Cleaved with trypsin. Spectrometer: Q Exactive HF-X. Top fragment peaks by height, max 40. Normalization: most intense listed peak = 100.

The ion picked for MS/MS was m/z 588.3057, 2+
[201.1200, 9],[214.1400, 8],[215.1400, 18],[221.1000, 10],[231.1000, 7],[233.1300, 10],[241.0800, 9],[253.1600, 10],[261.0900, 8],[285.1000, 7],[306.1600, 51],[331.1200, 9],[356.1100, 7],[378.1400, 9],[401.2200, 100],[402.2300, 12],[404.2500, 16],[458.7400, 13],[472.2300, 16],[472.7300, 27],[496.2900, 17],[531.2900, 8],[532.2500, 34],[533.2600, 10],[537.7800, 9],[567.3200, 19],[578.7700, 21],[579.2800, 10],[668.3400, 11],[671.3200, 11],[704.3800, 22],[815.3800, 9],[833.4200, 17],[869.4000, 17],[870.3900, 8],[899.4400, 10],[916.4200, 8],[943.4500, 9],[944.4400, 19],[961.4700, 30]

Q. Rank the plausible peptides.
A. {"TLQEHYGSLK": "99%"}

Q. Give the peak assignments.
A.
b2 215.1400
y4 404.2500
y8-H2O^2+ 472.2300
y8-NH3^2+ 472.7300
y9^2+ 537.7800
y5 567.3200
y6 704.3800
y7 833.4200
b8 916.4200
y8-H2O 943.4500
y8-NH3 944.4400
y8 961.4700